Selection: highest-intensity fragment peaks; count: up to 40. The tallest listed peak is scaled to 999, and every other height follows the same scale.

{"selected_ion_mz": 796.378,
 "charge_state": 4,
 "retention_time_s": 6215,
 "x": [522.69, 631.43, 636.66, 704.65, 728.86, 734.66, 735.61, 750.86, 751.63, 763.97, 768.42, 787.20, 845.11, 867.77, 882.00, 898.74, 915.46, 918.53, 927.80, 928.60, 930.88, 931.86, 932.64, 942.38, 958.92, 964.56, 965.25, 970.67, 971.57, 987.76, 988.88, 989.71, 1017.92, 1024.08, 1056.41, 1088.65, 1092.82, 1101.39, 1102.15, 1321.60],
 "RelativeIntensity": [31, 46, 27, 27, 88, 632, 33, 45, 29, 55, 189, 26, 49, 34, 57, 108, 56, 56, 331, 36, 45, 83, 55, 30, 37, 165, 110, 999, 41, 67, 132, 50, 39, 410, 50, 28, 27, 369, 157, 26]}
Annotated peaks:
942.38 → y9
750.86 → y14++
987.76 → y18++
898.74 → y24+++
927.80 → y25+++
970.67 → y26+++
1024.08 → y27+++
964.56 → y26-H2O+++
Best candidate: IC(+57.02)ESC(+57.02)GTTYHLVFNPPK(+8.01)VEGIC(+57.02)DIDGGK(+8.01) [moderate, 65%]

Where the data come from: Derived from Staphylococcus aureus subsp. aureus str. Newman. The proteins were cleaved with trypsin. Fragmentation = CID. The fragment scans are low resolution (about ±0.5 m/z).